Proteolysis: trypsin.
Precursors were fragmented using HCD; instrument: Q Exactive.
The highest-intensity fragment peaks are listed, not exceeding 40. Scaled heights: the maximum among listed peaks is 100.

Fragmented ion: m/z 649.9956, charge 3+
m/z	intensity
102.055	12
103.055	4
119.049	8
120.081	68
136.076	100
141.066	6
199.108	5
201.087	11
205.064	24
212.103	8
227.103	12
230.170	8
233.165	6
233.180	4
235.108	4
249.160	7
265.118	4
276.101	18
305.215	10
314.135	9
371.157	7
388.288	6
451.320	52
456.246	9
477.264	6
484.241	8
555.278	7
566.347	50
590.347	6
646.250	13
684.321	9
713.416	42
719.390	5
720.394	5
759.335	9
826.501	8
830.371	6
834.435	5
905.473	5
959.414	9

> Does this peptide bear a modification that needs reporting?
Yes. Reportable: oxidation on M1 and a TMTpro tag on K15.

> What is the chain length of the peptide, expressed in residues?
Its length is 15 residues.

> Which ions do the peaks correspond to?
  102.055 Imm-E
  120.081 Imm-F
  136.076 Imm-Y
  141.066 b2-CH4SO
  199.108 internal PE-CO
  201.087 internal AE
  205.064 b2
  212.103 b3-CH4SO
  227.103 internal PE
  276.101 b3
  305.215 whole tag
  314.135 internal PES
  371.157 internal PESG
  451.320 y1
  484.241 internal PESGL
  555.278 internal PESGLA
  566.347 y2
  646.250 b7
  713.416 y3
  759.335 b8
  826.501 y4
  830.371 b9
  959.414 b10

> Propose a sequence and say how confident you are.
#1 M(ox)GAPESGLAEYLFDK(tmtpro), probability 99%